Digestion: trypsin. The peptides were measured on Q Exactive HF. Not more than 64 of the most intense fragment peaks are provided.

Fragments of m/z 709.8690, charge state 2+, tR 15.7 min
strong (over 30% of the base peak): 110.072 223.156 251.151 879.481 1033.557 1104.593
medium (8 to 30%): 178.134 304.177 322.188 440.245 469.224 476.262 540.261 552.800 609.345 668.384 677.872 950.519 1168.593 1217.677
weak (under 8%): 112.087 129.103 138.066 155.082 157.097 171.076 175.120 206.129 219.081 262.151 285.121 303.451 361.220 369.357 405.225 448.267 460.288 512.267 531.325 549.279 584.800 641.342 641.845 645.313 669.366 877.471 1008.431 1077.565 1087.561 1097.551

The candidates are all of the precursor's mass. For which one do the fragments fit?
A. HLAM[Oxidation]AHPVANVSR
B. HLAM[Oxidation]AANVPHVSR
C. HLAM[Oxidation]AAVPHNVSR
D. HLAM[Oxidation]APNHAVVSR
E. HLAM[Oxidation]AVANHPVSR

HLAM[Oxidation]APNHAVVSR, option D.

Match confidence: near certain
Annotated peaks: imm(H) 110.072, imm(R-NH3) 112.087, y1 175.120, int(AM[Oxidation]) 219.081, a2 223.156, b2 251.151, y2 262.151, b3-H2O 304.177, b3 322.188, y3 361.220, b4-CH4SO 405.225, y8++ 440.245, y4 460.288, b4 469.224, b5-CH4SO 476.262, a5 512.267, y5 531.325, b5 540.261, y10++ 549.279, y11-CH4SO++ 552.800, y11++ 584.800, y12-CH4SO++ 609.345, y12++ 641.342, y6 668.384, p-CH4SO++ 677.872, y8 879.481, y9 950.519, y10-CH4SO 1033.557, y10 1097.551, y11-CH4SO 1104.593, y11 1168.593, y12-CH4SO 1217.677